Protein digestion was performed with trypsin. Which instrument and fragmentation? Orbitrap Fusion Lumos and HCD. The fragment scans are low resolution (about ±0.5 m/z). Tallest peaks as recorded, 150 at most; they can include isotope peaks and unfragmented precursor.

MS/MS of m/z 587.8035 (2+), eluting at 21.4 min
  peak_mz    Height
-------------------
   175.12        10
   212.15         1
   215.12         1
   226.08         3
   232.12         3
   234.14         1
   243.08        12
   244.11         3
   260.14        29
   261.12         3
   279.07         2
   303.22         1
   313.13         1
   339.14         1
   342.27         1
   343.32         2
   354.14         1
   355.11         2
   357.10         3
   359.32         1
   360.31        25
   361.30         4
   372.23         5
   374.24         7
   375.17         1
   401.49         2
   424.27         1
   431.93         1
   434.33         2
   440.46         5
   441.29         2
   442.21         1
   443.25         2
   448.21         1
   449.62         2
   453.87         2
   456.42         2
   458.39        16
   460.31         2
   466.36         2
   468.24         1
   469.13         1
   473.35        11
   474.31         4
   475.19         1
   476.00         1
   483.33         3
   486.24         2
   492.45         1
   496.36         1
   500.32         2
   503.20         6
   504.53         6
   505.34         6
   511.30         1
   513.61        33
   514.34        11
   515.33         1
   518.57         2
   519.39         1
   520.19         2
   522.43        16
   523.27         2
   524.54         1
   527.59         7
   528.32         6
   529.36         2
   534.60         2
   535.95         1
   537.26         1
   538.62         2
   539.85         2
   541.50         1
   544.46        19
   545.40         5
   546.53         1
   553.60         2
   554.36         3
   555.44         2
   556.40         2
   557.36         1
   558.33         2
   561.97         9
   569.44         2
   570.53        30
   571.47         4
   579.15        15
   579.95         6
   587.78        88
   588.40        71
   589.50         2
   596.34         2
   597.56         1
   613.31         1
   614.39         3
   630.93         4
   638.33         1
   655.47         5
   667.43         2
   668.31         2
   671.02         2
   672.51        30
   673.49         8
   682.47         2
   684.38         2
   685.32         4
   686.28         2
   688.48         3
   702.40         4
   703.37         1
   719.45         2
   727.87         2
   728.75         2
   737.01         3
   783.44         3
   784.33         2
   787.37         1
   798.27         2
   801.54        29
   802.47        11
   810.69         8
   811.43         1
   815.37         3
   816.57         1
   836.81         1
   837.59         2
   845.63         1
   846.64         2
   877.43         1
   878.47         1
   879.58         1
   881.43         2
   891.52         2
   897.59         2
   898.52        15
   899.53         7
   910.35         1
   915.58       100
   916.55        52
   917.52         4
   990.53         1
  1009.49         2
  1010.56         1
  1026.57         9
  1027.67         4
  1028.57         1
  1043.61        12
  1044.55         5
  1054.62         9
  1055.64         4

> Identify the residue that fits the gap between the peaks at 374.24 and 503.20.
With a residue mass of 129.04, glutamate (E) matches the gap of 128.96.

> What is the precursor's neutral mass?
Neutral mass = 2 × (m/z − 1.00728) = 1173.592 Da.

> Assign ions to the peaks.
y1 +R	175.12
y3 +GK	360.31
y4 +I	473.35
y5 +A	544.46
y6 +Q	672.51
y7 +E	801.54
y8 +N	915.58
y8 2+	458.39
y9 +Q	1043.61
y9 2+	522.43
b2 +MQ	260.14
b3 +N	374.24
b4 +E	503.20
b6 +QA	702.40
b7 +I	815.37
y6-NH3	655.47
y7-H2O	783.44
y8-H2O	897.59
y8-NH3	898.52
y9-NH3	1026.57
b2-NH3	243.08
b3-NH3	357.10
b4-NH3	486.24
b5-NH3	614.39
b6-NH3	685.32
a2	232.12
prec-H2O 2+	579.15
y3 isotope	361.30
b3 isotope	375.17
y4 isotope	474.31
y5 isotope	545.40
y6 isotope	673.49
b6-NH3 isotope	686.28
b6 isotope	703.37
y7 isotope	802.47
y8-NH3 isotope	899.53
y8 isotope	916.55
y9-NH3 isotope	1027.67
y9 isotope	1044.55

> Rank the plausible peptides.
MQNEQAIGKR (very high)